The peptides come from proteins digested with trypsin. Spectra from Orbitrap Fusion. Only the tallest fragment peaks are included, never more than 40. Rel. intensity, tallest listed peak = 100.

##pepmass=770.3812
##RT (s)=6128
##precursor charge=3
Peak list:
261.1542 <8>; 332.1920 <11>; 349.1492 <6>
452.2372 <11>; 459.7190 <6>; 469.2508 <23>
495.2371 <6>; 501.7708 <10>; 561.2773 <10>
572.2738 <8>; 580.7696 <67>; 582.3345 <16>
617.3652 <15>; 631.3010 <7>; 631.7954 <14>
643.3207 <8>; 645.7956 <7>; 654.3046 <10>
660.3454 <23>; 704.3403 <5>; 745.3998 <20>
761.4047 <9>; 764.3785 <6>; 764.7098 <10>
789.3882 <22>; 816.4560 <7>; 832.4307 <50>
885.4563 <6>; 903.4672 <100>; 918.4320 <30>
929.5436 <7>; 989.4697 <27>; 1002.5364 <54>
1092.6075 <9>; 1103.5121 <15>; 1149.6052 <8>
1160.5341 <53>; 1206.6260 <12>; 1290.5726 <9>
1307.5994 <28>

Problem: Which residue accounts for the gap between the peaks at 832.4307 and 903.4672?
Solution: The observed gap, 71.0365, agrees with the residue mass of alanine (A), 71.0371.

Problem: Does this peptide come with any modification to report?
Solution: No reportable modification.

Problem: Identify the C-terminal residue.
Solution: Lysine (K).

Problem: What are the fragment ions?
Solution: 261.1542 y3 | 332.1920 y4 | 469.2508 y5 | 582.3345 y6 | 745.3998 y7 | 832.4307 y8 | 903.4672 y9 | 452.2372 y9++ | 1002.5364 y10 | 501.7708 y10++ | 1149.6052 y11 | 1206.6260 y12 | 561.2773 b4 | 660.3454 b5 | 789.3882 b6 | 918.4320 b7 | 459.7190 b7++ | 989.4697 b8 | 495.2371 b8++ | 1103.5121 b9 | 1160.5341 b10 | 580.7696 b10++ | 1307.5994 b11 | 654.3046 b11++ | 885.4563 y9-H2O | 643.3207 b5-NH3 | 1290.5726 b11-NH3 | 645.7956 b11-NH3++ | 764.3785 p-H2O+++ | 764.7098 p-NH3+++

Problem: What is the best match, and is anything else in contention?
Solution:
  RFEQVEEANGFVASYIHAGGK (very high, 99%)

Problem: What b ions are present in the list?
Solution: b4, b5, b6, b7, b8, b9, b10 and b11.

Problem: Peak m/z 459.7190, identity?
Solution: m/z 459.7190 is labelled b7++, which refers to the first 7 residues (RFEQVEE), charge 2+.

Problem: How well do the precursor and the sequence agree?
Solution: The theoretical m/z is 770.3818, which gives an error of -0.8 ppm.

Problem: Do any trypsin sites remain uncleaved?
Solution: Uncut after R1; total 1.